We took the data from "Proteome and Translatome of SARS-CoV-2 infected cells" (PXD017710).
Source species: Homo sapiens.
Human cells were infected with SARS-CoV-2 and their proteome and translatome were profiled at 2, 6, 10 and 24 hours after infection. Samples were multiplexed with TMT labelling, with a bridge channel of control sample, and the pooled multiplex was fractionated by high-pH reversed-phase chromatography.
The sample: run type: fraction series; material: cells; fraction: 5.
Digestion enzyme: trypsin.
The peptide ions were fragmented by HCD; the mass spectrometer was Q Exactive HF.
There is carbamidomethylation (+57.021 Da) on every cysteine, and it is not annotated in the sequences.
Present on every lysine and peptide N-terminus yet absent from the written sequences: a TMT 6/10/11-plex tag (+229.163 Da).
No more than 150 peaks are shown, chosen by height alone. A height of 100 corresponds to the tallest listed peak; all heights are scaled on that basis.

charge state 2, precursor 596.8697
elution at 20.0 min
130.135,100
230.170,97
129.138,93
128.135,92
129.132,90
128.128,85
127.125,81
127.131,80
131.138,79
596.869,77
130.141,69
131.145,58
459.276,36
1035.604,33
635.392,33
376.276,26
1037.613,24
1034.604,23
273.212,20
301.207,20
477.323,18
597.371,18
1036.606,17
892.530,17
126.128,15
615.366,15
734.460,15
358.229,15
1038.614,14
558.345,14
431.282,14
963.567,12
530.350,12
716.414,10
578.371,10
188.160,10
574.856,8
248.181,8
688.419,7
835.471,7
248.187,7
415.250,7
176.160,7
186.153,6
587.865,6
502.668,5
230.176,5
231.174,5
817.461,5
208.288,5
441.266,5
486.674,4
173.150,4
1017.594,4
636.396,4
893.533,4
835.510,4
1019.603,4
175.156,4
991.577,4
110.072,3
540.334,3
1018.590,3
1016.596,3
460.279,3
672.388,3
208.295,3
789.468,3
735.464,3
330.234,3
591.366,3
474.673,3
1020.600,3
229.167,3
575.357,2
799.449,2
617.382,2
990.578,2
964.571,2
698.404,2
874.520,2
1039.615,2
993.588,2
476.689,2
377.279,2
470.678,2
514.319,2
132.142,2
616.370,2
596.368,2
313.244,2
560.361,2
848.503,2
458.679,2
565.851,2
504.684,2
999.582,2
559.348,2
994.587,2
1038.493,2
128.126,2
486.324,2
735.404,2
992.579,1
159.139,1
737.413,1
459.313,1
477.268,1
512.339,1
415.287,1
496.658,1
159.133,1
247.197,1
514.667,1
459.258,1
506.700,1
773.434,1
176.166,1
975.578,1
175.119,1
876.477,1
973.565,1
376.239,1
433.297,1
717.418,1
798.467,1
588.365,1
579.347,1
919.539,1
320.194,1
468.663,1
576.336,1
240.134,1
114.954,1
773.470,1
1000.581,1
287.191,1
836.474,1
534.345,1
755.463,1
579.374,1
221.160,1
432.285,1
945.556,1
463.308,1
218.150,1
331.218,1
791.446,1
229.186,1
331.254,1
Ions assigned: reporter at 126.128, reporter at 127.125, reporter at 127.131, reporter at 128.126, reporter at 128.128, reporter at 128.135, reporter at 129.132, reporter at 129.138, reporter at 130.135, reporter at 130.141, reporter at 131.138, reporter at 131.145, reporter iso1 at 132.142, intact tag at 230.170, intact tag iso1 at 231.174, a1 at 273.212, b1 at 301.207, a2 at 330.234, b2 at 358.229, y1 at 376.276, y1 iso1 at 377.279, a3 at 431.282, a3 iso1 at 432.285, b3-H2O at 441.266, b3 at 459.276, y2-H2O at 459.313, b3 iso1 at 460.279, y2 at 477.323, a4 at 530.350, b4-H2O at 540.334, b4 at 558.345, b4 iso1 at 559.348, y3-H2O at 560.361, y3 at 578.371, y3 iso1 at 579.374, precursor-H2O^2 at 587.865, precursor-H2O^2 iso1 at 588.365, precursor^2 at 596.869, precursor^2 iso1 at 597.371, b5 at 615.366, b5 iso1 at 616.370, y4-H2O at 617.382, y4 at 635.392, y4 iso1 at 636.396, a6 at 688.419, b6-H2O at 698.404, b6 at 716.414, b6 iso1 at 717.418, y5 at 734.460, y5 iso1 at 735.464, a7 at 789.468, b7-H2O at 799.449, b7 at 817.461, y6 at 835.510, y7-H2O at 874.520, y7 at 892.530, y7 iso1 at 893.533
First choice: AGTVGTTK
Reliability: almost certain
Mods: only the fixed ones
Calculated monoisotopic mass: 1191.7229 Da
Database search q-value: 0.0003
Protein: Phosphatase and actin regulator 2 (PHACTR2, O75167)
Protein positions: 258-265
Protein's organism: Homo sapiens
Neutral mass: 1191.725 Da
Residues whose order the peaks leave open: none